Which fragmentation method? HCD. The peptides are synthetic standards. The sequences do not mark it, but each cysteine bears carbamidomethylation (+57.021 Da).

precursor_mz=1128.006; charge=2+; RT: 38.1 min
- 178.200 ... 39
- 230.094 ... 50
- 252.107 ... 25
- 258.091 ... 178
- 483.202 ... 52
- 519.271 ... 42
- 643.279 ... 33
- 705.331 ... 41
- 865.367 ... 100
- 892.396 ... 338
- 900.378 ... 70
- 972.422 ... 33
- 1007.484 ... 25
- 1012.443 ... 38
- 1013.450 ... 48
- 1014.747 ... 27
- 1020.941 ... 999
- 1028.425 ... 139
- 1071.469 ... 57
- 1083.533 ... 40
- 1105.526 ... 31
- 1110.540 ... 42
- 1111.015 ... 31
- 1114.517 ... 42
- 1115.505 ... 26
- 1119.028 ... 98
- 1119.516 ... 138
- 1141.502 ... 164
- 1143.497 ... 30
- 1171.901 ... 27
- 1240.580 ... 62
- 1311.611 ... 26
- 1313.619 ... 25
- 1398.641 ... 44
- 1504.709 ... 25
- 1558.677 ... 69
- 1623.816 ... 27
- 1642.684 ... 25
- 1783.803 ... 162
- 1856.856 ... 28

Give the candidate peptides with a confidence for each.
LTPCPQCSAVLYCGEACLR
Conf.: very strong
Alternatives: -

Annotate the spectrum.
* 230.094 = int PC-CO
* 258.091 = int PC
* 483.202 = int PCPQ
* 519.271 = y4
* 705.331 = y6
* 865.367 = y7
* 892.396 = y15++
* 972.422 = y16++
* 1012.443 = y17-NH3++
* 1020.941 = y17++
* 1028.425 = y8
* 1071.469 = y18++
* 1114.517 = b10
* 1119.516 = precursor-NH3++
* 1141.502 = y9
* 1240.580 = y10
* 1311.611 = y11
* 1398.641 = y12
* 1558.677 = y13
* 1783.803 = y15

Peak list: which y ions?
y4, y6, y7, y8, y9, y10, y11, y12, y13, y15, y16, y17 and y18.

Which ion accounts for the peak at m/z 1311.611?
m/z 1311.611 = y11; the last 11 residues (AVLYCGEACLR), charge 1+.

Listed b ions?
b10.